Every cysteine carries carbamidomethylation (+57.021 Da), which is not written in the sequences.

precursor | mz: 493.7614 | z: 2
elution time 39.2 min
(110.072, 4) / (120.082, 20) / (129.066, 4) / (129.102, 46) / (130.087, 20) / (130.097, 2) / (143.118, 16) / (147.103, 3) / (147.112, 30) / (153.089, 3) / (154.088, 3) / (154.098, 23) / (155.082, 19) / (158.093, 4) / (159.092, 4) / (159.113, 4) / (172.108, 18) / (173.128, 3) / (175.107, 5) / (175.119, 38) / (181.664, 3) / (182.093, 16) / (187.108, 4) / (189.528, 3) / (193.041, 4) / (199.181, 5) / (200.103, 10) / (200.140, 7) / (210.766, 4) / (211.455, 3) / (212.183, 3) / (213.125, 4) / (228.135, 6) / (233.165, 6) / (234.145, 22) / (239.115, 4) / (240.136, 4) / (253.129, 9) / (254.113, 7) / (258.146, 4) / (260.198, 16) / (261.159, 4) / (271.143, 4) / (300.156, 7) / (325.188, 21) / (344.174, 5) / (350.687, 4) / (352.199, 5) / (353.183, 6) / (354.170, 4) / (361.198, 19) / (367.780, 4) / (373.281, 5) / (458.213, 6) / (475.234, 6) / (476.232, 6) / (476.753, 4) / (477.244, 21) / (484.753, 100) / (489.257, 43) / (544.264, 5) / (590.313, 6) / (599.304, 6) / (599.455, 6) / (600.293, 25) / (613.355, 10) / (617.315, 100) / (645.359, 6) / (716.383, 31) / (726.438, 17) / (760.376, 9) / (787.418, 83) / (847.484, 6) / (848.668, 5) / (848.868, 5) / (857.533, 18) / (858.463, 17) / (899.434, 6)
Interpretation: QAAVQQWR
Confidence in the match: near certain
Mods: none | Monoisotopic mass: 985.5094 Da | Error: -1.1 ppm | Intensity explained: 54% | Bond coverage: 7 of 7 | Organism: Homo sapiens
Matched peaks:
175.119,y1
361.198,y2
489.257,y3
617.315,y4
716.383,y5
787.418,y6
858.463,y7
200.103,b2
271.143,b3
158.093,y1-NH3
344.174,y2-NH3
599.304,y4-H2O
600.293,y4-NH3
182.093,b2-H2O
253.129,b3-H2O
254.113,b3-NH3
352.199,b4-H2O
353.183,b4-NH3
172.108,a2
484.753,precursor-H2O++
200.140,int. VQ-CO
228.135,int. VQ
159.092,imm(W)

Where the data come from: This one is from Homo sapiens. Ion dissociation was performed by HCD.